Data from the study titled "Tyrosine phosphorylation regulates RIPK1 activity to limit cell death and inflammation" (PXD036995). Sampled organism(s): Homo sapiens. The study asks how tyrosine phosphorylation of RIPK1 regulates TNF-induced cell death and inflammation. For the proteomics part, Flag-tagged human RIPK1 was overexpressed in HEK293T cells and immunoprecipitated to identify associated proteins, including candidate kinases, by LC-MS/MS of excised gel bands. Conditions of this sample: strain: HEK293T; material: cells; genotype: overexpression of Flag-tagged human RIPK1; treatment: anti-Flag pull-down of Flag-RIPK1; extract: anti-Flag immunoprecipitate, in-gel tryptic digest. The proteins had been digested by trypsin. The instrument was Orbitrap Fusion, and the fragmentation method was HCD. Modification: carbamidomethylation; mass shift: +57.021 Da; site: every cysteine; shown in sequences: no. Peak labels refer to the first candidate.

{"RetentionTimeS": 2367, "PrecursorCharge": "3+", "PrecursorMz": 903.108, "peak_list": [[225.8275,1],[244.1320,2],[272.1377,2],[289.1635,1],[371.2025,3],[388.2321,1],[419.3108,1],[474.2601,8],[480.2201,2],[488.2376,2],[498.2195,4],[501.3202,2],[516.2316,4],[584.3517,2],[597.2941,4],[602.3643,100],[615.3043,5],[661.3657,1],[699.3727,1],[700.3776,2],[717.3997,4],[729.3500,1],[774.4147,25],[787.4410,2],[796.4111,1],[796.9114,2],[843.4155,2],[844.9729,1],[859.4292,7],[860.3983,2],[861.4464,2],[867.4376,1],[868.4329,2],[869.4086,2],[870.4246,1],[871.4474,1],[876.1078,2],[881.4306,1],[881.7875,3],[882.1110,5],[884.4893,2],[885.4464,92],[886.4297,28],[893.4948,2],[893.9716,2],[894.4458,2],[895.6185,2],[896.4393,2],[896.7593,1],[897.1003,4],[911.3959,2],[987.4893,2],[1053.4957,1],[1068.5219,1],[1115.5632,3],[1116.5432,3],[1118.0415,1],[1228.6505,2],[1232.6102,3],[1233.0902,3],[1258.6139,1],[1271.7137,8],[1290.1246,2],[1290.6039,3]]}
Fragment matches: 244.1320 b2 | 474.2601 y4 | 584.3517 y5-H2O | 602.3643 y5 | 787.4410 y7 | 796.4111 y14++ | 796.9114 y14++ isotope | 881.7875 parent-CH4SO+++ | 896.4393 y16-H2O++ | 897.1003 parent-H2O+++ | 1053.4957 b19++ | 1068.5219 y18++ | 1116.5432 y19-NH3++ | 1228.6505 y11 | 1232.6102 y22++ | 1290.1246 y23++
Putative peptide: KN(+0.98)GGTLYYM(+15.99)APEHLNDVNAKPTEK - highly likely, 85%; none of these - less likely, 15%
PTMs: deamidation on N2 and oxidation on M9; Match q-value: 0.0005; Taxon: Homo sapiens; Observed mass: 2706.302 Da; Stretches of unproven order: G3-L6, Y7-A10, P11-H13, L14-V17, N18-A19, P21-K24